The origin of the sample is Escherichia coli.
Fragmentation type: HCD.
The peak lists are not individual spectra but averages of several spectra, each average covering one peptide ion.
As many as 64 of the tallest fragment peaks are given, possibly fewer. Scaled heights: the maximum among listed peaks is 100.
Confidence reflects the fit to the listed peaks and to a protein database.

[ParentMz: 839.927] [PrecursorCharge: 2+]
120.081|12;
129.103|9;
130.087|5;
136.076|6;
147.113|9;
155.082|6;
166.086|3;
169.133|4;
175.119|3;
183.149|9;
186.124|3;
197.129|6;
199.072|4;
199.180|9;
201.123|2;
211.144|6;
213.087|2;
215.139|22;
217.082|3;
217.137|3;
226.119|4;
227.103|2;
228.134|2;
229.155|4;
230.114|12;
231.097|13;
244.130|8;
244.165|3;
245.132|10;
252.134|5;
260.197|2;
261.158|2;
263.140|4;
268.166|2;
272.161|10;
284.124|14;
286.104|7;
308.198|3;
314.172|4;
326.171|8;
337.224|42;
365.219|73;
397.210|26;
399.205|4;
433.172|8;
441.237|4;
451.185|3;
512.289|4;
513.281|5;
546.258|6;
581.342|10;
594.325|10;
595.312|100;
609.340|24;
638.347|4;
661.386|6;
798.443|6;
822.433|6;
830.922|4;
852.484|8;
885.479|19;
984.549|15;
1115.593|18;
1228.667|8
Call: ESSFLMVSHSLNSLK
Posterior probability: 0.99
Explained intensity: 22%
Backbone bonds with an ion: 9 of 14
Ion assignments: 885.479 -> y8; 1115.593 -> y10; 984.549 -> y9; 120.081 -> immonium F; 129.103 -> y1-H2O; 147.113 -> y1; 433.172 -> b4-H2O; 1228.667 -> y11; 286.104 -> b3-H2O; 798.443 -> y7; 661.386 -> y6; 546.258 -> b5-H2O; 130.087 -> y1-NH3; 199.072 -> b2-H2O; 830.922 -> prec-H2O^2; 217.082 -> b2; 451.185 -> b4; 260.197 -> y2